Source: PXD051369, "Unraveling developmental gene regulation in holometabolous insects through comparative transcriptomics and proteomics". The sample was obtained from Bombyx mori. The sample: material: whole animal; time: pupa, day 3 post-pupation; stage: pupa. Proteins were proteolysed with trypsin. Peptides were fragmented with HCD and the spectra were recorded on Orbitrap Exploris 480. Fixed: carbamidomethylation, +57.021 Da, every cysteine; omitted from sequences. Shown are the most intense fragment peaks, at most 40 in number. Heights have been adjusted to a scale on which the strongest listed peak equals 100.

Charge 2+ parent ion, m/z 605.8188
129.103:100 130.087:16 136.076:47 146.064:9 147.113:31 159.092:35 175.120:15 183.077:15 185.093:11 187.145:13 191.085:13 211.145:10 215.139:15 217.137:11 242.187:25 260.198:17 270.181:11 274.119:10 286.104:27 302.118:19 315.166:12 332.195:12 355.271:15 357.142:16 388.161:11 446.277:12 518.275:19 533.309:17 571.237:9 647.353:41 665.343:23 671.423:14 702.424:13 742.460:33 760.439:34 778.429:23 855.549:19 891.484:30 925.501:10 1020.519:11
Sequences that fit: {"MSTLLFWQGK": 0.99}
Molecular formula: C57H87N13O14S | Precursor mass error: +1.2 ppm | Explained intensity: 37% | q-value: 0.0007 | Neutral mass: 1209.623 Da | Order taken from the database: M1-L4, Q8-G9
Assigned peaks: 129.10 y1-H2O | 159.09 immonium W | 147.11 y1 | 778.43 y6 | 665.34 y5 | 302.12 b3-H2O | 518.28 y4 | 130.09 y1-NH3 | 191.09 a2 | 315.17 y3-NH3 | 332.20 y3
Probable co-eluting peptide: LKLPSQEEMLNSWLK [z=3] - 242.19 b2 | 260.20 y2 | 355.27 b3 | 446.28 y3 | 533.31 y4 | 647.35 y5 | 760.44 y6 | 891.48 y7 | 925.50 b8 | 1020.52 y8